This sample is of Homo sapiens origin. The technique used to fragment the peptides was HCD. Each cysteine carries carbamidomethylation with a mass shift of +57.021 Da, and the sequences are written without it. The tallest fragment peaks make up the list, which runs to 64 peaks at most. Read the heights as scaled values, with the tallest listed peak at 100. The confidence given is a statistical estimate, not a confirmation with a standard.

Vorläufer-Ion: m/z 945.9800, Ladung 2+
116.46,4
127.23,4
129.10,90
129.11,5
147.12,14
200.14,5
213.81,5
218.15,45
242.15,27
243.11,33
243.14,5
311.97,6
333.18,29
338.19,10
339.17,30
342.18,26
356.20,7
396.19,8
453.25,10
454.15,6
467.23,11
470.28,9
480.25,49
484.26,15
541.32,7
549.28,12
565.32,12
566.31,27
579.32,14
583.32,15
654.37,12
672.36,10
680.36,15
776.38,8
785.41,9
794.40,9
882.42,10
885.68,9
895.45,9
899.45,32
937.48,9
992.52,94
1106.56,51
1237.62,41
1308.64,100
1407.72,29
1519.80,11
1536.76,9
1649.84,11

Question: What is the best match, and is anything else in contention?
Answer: [+42.0106]-AKNQVAMNPTNTVFDAK
Probability correct: 99%
Runners-up: none

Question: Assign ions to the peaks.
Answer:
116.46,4 [?]
127.23,4 [?]
129.10,90 [y1-H2O]
129.11,5 [?]
147.12,14 [y1]
200.14,5 [y2-H2O]
213.81,5 [?]
218.15,45 [y2]
242.15,27 [b2]
243.11,33 [internal NQ]
243.14,5 [?]
311.97,6 [?]
333.18,29 [y3]
338.19,10 [b3-H2O]
339.17,30 [b3-NH3]
342.18,26 [internal NQV]
356.20,7 [b3]
396.19,8 [?]
453.25,10 [?]
454.15,6 [?]
467.23,11 [b4-NH3]
470.28,9 [internal KNQV]
480.25,49 [y4]
484.26,15 [b4]
541.32,7 [?]
549.28,12 [b10 2+]
565.32,12 [b5-H2O]
566.31,27 [b5-NH3]
579.32,14 [y5]
583.32,15 [b5]
654.37,12 [b6]
672.36,10 [?]
680.36,15 [y6]
776.38,8 [?]
785.41,9 [b7]
794.40,9 [y7]
882.42,10 [b8-NH3]
885.68,9 [?]
895.45,9 [y8]
899.45,32 [b8]
937.48,9 [parent-NH3 2+]
992.52,94 [y9]
1106.56,51 [y10]
1237.62,41 [y11]
1308.64,100 [y12]
1407.72,29 [y13]
1519.80,11 [?]
1536.76,9 [?]
1649.84,11 [y15]

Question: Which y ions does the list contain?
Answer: y1, y2, y3, y4, y5, y6, y7, y8, y9, y10, y11, y12, y13 and y15.

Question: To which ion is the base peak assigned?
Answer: Identity of m/z 1308.64: y12 - the last 12 residues (AMNPTNTVFDAK), charge 1+.

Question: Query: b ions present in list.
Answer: b2, b3, b4, b5, b6, b7, b8 and b10.

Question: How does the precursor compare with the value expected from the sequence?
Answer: With a calculated m/z of 945.9726, the error comes to +7.9 ppm.